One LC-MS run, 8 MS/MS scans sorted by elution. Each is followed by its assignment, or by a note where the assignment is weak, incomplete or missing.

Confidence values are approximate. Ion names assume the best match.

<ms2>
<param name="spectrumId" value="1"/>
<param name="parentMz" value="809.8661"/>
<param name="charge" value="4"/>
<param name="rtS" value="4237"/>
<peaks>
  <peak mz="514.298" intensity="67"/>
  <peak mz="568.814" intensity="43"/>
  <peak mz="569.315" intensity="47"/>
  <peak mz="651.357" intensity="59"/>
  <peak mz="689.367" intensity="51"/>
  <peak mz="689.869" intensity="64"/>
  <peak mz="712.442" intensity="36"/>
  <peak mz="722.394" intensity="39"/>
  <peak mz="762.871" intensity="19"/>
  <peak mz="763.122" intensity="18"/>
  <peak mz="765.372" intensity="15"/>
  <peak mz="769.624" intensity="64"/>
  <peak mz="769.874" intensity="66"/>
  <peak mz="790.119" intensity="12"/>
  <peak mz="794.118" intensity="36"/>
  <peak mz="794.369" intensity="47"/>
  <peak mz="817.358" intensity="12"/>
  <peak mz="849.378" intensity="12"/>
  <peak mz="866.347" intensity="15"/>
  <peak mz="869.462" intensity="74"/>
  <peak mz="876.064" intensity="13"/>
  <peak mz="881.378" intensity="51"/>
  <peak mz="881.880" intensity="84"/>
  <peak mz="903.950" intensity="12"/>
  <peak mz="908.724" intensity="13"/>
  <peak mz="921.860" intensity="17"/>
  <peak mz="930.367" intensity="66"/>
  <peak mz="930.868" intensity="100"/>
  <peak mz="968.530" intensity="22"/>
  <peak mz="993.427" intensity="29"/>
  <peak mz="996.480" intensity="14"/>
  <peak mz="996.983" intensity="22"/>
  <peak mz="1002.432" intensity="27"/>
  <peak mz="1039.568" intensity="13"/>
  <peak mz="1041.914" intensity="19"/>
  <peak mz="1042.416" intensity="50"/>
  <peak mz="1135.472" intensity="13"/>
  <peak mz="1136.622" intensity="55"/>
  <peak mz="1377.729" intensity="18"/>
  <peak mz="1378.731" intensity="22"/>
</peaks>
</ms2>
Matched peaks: 514.30 (y4), 651.36 (y5 +H), 722.39 (y6 +A), 869.46 (y7 +F), 968.53 (y8 +V), 1039.57 (y9 +A), 1136.62 (y10 +P), 568.81 (y10²⁺), 1377.73 (y13 +PGS), 689.37 (y13²⁺), 996.48 (y19²⁺), 930.37 (b13²⁺), 881.38 (b13-H3PO4²⁺), 921.86 (b13-NH3²⁺), 1041.91 (b16-H2O²⁺), 1042.42 (b16-NH3²⁺), 569.32 (y10²⁺ iso1), 689.87 (y13²⁺ iso1), 881.88 (b13-H3PO4²⁺ iso1), 930.87 (b13²⁺ iso1), 996.98 (y19²⁺ iso1), 1378.73 (y13 iso1)
Proposed peptide: (tmtpro)-SC(cam)S(ph)M(ox)ELHGEGNQEPGSPAVFAHPLER (0.50); alternatively (tmtpro)-S(ph)C(cam)SM(ox)ELHGEGNQEPGSPAVFAHPLER (0.40)
From protein: DENN domain-containing protein 4C (Dennd4c, A6H8H2)

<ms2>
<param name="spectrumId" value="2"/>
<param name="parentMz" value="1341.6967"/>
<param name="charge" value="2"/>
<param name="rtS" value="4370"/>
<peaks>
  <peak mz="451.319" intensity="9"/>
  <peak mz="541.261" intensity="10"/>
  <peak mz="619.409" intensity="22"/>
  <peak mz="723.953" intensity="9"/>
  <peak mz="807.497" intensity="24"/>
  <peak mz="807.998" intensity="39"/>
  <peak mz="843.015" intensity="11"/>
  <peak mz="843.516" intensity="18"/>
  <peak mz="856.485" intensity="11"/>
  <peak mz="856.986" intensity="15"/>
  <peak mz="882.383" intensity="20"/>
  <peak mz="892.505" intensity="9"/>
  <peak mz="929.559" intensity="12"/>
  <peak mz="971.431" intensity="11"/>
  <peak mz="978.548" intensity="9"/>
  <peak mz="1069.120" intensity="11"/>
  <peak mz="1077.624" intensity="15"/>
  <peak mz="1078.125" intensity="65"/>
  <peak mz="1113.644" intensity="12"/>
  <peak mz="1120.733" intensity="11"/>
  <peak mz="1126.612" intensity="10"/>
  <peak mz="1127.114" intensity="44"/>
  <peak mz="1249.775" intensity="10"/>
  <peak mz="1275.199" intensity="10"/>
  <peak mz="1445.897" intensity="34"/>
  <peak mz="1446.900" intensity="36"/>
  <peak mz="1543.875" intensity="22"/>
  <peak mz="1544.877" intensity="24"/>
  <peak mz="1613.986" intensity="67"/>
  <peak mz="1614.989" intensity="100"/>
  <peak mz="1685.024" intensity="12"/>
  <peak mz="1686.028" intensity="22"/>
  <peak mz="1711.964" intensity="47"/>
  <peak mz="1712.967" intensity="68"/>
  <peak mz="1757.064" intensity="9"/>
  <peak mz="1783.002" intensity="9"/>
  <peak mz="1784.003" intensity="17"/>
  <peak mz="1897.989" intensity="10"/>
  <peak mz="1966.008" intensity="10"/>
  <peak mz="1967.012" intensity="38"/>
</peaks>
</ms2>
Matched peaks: 451.32 (y1 +K(tmtpro)), 619.41 (y3 +PA), 1543.88 (y8), 1711.96 (y10 +PA), 856.49 (y10²⁺), 1783.00 (y11 +A), 1126.61 (y16²⁺), 971.43 (b10), 1120.73 (y5-H3PO4), 1249.78 (y6-H3PO4), 1445.90 (y8-H3PO4), 1613.99 (y10-H3PO4), 807.50 (y10-H3PO4²⁺), 1685.02 (y11-H3PO4), 843.02 (y11-H3PO4²⁺), 1077.62 (y16-H3PO4²⁺), 882.38 (b9-H2O), 1966.01 (b17-H3PO4), 541.26 (internal-PAETAA), 808.00 (y10-H3PO4²⁺ iso1), 843.52 (y11-H3PO4²⁺ iso1), 856.99 (y10²⁺ iso1), 1446.90 (y8-H3PO4 iso1), 1544.88 (y8 iso1), 1614.99 (y10-H3PO4 iso1), 1686.03 (y11-H3PO4 iso1), 1712.97 (y10 iso1), 1784.00 (y11 iso1)
Proposed peptide: (ac)-SETAPAETAAPAPVEK(tmtpro)S(ph)PAK(tmtpro) (0.90)
Chemical formula: C102[13C]14H191N24[15N]4O41P
Bonds covered: 6 of 19
Order not shown by the fragments: S1-A4, P5-A9, P11-A12, P13-S17, P18-A19

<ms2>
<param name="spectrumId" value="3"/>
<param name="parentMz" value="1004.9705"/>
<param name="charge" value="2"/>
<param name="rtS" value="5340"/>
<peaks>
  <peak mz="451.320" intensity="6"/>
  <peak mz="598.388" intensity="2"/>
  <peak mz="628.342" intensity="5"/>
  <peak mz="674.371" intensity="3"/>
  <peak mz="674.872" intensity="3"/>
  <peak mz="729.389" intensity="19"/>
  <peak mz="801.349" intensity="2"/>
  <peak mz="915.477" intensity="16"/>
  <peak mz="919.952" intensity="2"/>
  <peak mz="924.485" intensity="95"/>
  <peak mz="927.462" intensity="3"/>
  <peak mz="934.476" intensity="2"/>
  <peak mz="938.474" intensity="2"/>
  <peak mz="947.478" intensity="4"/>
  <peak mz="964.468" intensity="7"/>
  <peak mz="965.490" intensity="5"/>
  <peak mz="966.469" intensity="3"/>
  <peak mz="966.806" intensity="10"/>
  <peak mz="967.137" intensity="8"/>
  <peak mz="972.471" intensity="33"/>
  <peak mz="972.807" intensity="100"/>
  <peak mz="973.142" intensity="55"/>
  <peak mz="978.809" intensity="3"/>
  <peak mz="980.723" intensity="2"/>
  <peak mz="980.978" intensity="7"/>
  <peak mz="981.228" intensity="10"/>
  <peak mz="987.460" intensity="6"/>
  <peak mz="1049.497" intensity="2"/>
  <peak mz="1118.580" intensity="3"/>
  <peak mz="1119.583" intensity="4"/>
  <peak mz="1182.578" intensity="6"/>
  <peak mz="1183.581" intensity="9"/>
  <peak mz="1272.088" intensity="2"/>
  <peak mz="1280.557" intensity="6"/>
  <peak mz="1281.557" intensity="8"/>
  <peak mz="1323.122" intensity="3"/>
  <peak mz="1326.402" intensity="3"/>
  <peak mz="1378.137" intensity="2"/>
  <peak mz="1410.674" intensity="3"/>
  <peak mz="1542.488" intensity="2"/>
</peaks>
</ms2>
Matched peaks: 628.34 (y5), 729.39 (y6 +T), 1280.56 (b8), 1182.58 (b8-H3PO4), 1183.58 (b8-H3PO4 iso1), 1281.56 (b8 iso1)
Proposed peptide: (tmtpro)-QS(ph)FTM(ox)VADTPENLR (0.40); alternatively (tmtpro)-QSFT(ph)M(ox)VADTPENLR (0.20); alternatively none of these (0.40)

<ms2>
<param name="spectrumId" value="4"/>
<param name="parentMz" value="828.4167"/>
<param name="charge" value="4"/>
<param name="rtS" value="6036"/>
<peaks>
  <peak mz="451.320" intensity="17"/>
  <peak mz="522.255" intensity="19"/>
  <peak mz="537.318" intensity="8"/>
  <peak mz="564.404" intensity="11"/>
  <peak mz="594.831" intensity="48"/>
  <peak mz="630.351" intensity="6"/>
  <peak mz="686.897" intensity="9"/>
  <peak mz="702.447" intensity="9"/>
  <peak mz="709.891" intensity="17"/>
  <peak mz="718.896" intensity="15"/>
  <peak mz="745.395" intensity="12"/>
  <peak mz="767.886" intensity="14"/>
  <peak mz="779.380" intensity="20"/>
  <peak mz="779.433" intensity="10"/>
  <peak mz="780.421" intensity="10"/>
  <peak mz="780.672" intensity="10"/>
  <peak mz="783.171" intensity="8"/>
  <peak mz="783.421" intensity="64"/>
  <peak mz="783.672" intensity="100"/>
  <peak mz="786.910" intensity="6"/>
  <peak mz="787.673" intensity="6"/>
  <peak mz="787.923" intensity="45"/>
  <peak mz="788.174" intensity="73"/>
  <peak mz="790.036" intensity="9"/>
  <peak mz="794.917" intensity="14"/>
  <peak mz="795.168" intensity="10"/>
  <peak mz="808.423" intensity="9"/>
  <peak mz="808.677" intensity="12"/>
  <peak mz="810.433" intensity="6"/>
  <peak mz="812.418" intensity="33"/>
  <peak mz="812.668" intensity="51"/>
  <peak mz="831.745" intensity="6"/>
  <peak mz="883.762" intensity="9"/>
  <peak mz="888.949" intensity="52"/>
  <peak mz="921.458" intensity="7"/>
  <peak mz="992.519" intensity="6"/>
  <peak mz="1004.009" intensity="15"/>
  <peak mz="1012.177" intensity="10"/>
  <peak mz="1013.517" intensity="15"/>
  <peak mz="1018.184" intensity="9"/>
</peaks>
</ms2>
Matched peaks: 451.32 (y1 +K(tmtpro)), 564.40 (y2 +L), 767.89 (y10²⁺), 537.32 (b6²⁺), 594.83 (b7²⁺ +D), 630.35 (b8²⁺ +A), 745.40 (b10²⁺ +TE), 888.95 (b13²⁺ +TAD), 831.75 (b19³⁺), 718.90 (y10-H3PO4²⁺), 786.91 (b11-H2O²⁺), 812.42 (prec-CH4SO⁴⁺), 812.67 (prec-CH4SO⁴⁺ iso1)
Proposed peptide: (tmtpro)-LQRELEDATETADAM(ox)NREVSS(ph)LK(tmtpro) (0.50); alternatively (tmtpro)-LQRELEDATETADAM(ox)NREVS(ph)SLK(tmtpro) (0.40)
From protein: Myosin-9 (Myh9, Q8VDD5)

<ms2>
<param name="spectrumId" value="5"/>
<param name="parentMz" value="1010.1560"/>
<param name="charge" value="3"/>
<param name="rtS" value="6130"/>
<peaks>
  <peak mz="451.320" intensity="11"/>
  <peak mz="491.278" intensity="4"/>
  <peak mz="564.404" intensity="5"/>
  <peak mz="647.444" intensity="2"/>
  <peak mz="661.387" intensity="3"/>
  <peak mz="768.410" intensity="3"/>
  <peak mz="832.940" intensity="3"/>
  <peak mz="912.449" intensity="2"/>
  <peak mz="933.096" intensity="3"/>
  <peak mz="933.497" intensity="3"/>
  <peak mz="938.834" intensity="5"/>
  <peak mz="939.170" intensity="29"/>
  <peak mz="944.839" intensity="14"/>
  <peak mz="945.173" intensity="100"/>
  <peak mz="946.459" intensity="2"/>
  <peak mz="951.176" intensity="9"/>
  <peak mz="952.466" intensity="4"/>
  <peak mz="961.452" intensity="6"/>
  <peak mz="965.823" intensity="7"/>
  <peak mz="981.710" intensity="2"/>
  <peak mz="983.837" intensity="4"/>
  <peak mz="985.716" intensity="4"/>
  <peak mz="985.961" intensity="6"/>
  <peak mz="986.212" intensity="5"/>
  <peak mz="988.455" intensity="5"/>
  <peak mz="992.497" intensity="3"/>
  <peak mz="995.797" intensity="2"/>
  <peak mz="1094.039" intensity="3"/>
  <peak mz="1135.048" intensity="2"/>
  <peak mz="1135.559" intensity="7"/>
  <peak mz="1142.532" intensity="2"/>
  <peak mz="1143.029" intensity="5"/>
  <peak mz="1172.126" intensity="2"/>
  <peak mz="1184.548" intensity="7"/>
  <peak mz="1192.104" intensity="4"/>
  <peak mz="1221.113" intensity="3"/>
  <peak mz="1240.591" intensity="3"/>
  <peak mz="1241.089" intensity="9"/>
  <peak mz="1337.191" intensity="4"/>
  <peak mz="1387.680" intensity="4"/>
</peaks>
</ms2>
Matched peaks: 451.32 (y1 +K(tmtpro)), 564.40 (y2 +L), 1184.55 (y16²⁺), 491.28 (b2 +(tmtpro)-AD), 661.39 (b4 +AV), 1142.53 (b17²⁺), 647.44 (y3-H3PO4), 1135.56 (y16-H3PO4²⁺), 768.41 (b12-H3PO4²⁺), 1240.59 (b19-H3PO4²⁺), 1143.03 (b17²⁺ iso1)
Proposed peptide: (tmtpro)-ADAVYTGLNTRS(ph)QETYET(ph)LK(tmtpro) (0.25); alternatively (tmtpro)-ADAVYT(ph)GLNTRSQETYET(ph)LK(tmtpro) (0.15); alternatively (tmtpro)-ADAVYTGLNT(ph)RSQETYET(ph)LK(tmtpro) (0.05); alternatively (tmtpro)-ADAVY(ph)TGLNTRSQETYET(ph)LK(tmtpro) (0.05); alternatively none of these (0.50)

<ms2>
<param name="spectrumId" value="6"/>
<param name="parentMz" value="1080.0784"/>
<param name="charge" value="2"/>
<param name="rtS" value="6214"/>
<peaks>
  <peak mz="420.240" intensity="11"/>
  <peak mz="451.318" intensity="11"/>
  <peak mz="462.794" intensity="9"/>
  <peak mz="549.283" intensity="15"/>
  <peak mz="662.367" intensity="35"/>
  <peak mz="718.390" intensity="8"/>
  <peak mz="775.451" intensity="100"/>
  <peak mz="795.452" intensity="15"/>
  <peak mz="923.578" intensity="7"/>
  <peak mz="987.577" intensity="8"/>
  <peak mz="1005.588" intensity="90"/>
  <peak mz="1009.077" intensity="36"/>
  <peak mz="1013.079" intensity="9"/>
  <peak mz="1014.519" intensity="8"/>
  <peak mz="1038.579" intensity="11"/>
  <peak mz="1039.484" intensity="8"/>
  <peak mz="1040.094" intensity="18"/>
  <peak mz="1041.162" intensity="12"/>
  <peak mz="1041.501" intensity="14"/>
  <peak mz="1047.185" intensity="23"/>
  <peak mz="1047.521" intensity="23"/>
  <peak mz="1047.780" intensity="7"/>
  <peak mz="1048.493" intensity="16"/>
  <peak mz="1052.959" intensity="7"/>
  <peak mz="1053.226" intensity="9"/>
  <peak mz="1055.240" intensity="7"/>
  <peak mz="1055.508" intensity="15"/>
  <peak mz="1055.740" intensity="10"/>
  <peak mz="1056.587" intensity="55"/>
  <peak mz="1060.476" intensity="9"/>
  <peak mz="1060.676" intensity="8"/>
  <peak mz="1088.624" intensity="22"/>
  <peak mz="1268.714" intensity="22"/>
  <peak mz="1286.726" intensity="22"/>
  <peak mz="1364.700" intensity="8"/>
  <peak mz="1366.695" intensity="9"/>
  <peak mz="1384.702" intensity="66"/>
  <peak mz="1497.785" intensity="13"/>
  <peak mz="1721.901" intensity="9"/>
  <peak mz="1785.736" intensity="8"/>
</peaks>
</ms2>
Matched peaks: 451.32 (y1 +K(tmtpro)), 795.45 (y4 +SEQ), 1005.59 (y6 +PI), 1384.70 (y9 +PTT(ph)), 1497.79 (y10 +L), 420.24 (b1 +(tmtpro)-D), 549.28 (b2 +E), 662.37 (b3 +I), 775.45 (b4 +L), 1364.70 (b9), 987.58 (y6-H2O), 1088.62 (y7-H3PO4), 1286.73 (y9-H3PO4), 1366.70 (y9-H2O), 1721.90 (y12-H2O), 1056.59 (b7-H3PO4)
Proposed peptide: (tmtpro)-DEILPTT(ph)PISEQK(tmtpro) (0.98)
Chemical formula: C80[13C]14H158N17[15N]4O33P
Bonds covered: 7 of 12
From protein: Small ribosomal subunit protein uS3 (Rps3, P62908)
Order not shown by the fragments: P5-T7, P8-I9, S10-Q12

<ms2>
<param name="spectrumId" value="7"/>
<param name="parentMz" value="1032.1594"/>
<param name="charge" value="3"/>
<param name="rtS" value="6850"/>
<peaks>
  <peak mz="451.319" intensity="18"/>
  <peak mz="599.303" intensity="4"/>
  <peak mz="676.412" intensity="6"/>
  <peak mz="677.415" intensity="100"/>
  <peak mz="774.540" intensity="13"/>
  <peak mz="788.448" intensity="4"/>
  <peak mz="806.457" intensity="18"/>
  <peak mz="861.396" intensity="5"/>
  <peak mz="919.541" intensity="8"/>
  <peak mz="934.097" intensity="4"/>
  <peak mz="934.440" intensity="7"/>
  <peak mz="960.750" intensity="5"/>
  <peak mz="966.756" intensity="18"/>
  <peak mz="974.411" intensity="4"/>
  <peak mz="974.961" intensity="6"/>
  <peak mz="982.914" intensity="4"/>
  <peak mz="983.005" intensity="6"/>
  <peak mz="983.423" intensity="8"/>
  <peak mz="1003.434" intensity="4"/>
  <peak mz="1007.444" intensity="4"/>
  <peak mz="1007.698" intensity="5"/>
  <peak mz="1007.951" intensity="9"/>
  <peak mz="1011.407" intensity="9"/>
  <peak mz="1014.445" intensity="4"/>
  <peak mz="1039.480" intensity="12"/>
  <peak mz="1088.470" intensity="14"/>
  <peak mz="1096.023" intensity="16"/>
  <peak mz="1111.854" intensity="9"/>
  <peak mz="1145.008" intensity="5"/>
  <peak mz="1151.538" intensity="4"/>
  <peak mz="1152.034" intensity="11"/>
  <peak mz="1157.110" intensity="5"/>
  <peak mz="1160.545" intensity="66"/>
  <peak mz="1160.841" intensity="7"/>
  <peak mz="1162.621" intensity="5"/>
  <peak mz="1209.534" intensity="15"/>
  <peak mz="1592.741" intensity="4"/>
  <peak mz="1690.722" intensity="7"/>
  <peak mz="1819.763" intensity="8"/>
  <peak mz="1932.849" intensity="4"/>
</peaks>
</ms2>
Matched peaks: 451.32 (y1 +K(tmtpro)), 677.42 (y3 +PE), 806.46 (y4 +E), 919.54 (y5 +L), 1162.62 (y7 +NE), 1157.11 (y14²⁺), 1690.72 (b11), 1819.76 (b12 +E), 1932.85 (b13 +L), 1088.47 (b15²⁺ +NE), 1145.01 (b16²⁺ +L), 1209.53 (b17²⁺ +E), 788.45 (y4-H2O), 1592.74 (b11-H3PO4), 861.40 (b12-H3PO4²⁺), 974.96 (b14-H3PO4²⁺), 1039.48 (b15-H3PO4²⁺), 1096.02 (b16-H3PO4²⁺), 1160.55 (b17-H3PO4²⁺)
Proposed peptide: (ac)-S(ph)QDTEVDM(ox)K(tmtpro)DVELNELEPEK(tmtpro) (0.80); alternatively (ac)-SQDT(ph)EVDM(ox)K(tmtpro)DVELNELEPEK(tmtpro) (0.05)
From protein: Amino acid transporter heavy chain SLC3A2 (Slc3a2, P10852)

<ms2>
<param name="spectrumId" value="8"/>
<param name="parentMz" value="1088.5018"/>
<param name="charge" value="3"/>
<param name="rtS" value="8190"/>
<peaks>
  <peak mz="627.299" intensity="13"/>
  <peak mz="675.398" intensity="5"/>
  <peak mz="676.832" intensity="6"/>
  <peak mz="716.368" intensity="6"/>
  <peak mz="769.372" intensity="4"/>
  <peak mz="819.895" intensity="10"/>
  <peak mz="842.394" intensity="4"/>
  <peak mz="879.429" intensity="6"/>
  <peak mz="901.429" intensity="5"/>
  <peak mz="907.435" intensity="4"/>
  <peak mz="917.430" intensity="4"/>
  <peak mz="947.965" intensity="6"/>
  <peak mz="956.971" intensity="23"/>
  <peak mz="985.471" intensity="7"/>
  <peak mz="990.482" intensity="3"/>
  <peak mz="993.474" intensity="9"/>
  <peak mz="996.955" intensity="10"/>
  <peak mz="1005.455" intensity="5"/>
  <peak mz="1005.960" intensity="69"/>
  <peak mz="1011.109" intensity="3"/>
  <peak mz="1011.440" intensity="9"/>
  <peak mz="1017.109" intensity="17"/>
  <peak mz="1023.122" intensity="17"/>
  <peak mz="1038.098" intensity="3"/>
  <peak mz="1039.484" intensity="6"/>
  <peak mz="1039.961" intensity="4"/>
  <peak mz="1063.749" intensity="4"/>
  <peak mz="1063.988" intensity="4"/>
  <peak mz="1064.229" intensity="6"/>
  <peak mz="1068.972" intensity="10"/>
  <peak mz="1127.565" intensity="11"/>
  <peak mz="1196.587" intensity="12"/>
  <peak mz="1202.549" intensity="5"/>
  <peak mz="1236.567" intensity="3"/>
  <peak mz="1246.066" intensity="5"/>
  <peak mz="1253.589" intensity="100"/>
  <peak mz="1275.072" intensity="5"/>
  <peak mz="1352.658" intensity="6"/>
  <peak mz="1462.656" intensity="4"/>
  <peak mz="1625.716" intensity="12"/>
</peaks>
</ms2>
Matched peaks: 716.37 (y6), 879.43 (y7 +Y), 993.47 (y8 +N), 1253.59 (y10 +PY), 627.30 (y10²⁺), 1352.66 (y11 +V), 676.83 (y11²⁺), 769.37 (y13²⁺ +GQ), 819.90 (y14²⁺ +T), 901.43 (y15²⁺ +Y), 985.47 (y17²⁺ +PA), 1068.97 (y18²⁺ +S(ph)), 1202.55 (y21²⁺ +GPL), 1246.07 (y22²⁺ +S), 917.43 (b6), 1127.57 (b8 +PL), 1462.66 (b11 +S(ph)PA), 1625.72 (b12 +Y), 1236.57 (y10-NH3), 675.40 (b4-H3PO4), 842.39 (b5-H2O), 1196.59 (b9-H3PO4)
Proposed peptide: (tmtpro)-TS(ph)SISGPLS(ph)PAYTGQVPYNYNQLEGR (0.35); alternatively (tmtpro)-TSS(ph)ISGPLS(ph)PAYTGQVPYNYNQLEGR (0.30); alternatively (tmtpro)-T(ph)SSISGPLS(ph)PAYTGQVPYNYNQLEGR (0.25); alternatively (tmtpro)-TSSIS(ph)GPLS(ph)PAYTGQVPYNYNQLEGR (0.05)
From protein: Isoform 2 of Spectrin beta chain, non-erythrocytic 1 (Sptbn1, Q62261-2)

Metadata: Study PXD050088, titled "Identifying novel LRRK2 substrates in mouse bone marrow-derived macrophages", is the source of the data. In terms of species, the sample is from Mus musculus. The study asks how the Parkinson's disease-linked LRRK2 G2019S variant, and a kinase-dead D1994A mutant, change LRRK2 substrate phosphorylation in mouse bone marrow-derived macrophages after lysosomal damage. Wild-type and mutant macrophages, untreated or treated with LLOMe, were compared by TMTpro 16-plex proteomics and phosphoproteomics with four replicates per condition. Experimental condition: material: bone marrow-derived macrophages. Protease for the digest: trypsin. For these measurements the instrument was Orbitrap Eclipse and fragmentation was done by CID.